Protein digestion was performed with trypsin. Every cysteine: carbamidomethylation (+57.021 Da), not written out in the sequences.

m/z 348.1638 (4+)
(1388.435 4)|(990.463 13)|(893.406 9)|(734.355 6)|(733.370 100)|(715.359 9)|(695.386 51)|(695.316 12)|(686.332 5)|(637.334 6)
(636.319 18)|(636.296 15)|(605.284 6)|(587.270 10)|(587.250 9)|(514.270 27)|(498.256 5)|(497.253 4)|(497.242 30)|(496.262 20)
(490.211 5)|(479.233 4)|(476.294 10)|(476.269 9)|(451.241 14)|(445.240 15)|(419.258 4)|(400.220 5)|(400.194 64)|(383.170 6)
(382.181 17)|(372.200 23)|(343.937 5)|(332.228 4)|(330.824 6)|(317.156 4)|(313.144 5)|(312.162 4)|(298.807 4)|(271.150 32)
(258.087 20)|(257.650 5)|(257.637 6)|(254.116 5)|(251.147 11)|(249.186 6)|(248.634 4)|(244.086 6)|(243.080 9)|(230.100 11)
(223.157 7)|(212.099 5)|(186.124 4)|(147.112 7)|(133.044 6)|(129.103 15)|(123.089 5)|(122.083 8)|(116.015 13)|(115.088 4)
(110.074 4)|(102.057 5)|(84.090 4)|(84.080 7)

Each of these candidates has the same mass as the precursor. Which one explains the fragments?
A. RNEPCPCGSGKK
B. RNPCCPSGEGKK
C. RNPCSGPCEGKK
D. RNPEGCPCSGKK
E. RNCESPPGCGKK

A.

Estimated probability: 0.99
Labelled peaks:
| m/z | ion |
|---|---|
| 84.080 | imm(K-NH3) |
| 102.057 | imm(E) |
| 129.103 | y1-H2O |
| 133.044 | imm(C(cam)) |
| 147.112 | y1 |
| 186.124 | int. GK |
| 271.150 | b2 |
| 330.824 | y9³⁺ |
| 332.228 | y3 |
| 372.200 | a3 |
| 382.181 | b3-H2O |
| 383.170 | b3-NH3 |
| 400.194 | b3 |
| 419.258 | y4 |
| 479.233 | b4-H2O |
| 497.242 | b4 |
| 636.319 | y6 |
| 715.359 | y7-H2O |
| 733.370 | y7 |
| 893.406 | y8 |
| 990.463 | y9 |